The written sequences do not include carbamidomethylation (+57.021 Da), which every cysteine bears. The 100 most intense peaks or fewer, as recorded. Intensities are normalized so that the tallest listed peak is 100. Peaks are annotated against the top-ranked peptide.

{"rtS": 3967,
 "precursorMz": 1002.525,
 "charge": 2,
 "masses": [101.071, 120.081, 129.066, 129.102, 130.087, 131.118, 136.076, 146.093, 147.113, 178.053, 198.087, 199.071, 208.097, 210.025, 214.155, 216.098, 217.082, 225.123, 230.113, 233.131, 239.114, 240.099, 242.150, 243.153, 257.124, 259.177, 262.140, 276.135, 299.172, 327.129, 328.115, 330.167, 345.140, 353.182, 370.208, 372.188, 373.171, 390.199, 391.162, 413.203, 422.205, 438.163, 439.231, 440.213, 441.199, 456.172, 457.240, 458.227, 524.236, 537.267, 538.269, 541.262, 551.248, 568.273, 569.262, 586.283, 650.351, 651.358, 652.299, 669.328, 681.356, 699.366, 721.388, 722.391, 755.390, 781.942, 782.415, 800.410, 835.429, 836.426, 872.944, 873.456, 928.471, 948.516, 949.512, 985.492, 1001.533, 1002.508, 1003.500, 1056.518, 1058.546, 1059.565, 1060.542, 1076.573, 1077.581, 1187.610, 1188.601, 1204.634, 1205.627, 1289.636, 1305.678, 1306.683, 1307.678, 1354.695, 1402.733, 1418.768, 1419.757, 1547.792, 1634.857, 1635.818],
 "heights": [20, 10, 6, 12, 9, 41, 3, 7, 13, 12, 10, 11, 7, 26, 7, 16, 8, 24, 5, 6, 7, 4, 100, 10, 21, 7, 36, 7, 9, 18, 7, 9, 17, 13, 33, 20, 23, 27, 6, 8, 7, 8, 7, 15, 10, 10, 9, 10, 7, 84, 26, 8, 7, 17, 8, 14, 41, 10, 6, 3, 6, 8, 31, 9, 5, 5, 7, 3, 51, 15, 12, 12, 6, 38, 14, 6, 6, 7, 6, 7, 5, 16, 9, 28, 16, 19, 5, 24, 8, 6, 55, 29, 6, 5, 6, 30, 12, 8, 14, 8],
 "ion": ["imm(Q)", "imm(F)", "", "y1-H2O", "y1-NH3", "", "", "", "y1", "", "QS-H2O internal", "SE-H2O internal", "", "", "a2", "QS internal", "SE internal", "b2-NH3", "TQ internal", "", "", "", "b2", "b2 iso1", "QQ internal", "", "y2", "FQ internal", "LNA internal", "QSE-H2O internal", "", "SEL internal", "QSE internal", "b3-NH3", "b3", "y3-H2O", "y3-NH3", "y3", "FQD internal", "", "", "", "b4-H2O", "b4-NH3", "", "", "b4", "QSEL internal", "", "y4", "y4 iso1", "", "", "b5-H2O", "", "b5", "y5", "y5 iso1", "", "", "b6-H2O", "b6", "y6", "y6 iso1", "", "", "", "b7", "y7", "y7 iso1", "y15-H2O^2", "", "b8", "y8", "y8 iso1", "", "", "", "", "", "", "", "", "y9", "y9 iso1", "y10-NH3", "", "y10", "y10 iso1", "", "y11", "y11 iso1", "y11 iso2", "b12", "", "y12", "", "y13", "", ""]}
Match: LQQSELTQQLNALFQDK 99%
Calculated mass: 2003.0324 Da; Explained intensity: 76%; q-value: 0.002; From protein: Apolipoprotein A-IV (APOA4, M3W955); Species: Felis catus; Cleavage: one end was not made by the enzyme

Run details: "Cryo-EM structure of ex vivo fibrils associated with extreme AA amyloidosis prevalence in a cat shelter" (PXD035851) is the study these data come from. The sample comes from Felis catus. Sample conditions: strain: domestic short hair; material: kidney; health: AA amyloidosis with renal failure; setting: animal shelter. Proteolytic enzyme: trypsin. Fragmentation was carried out by HCD, with Q Exactive as the instrument.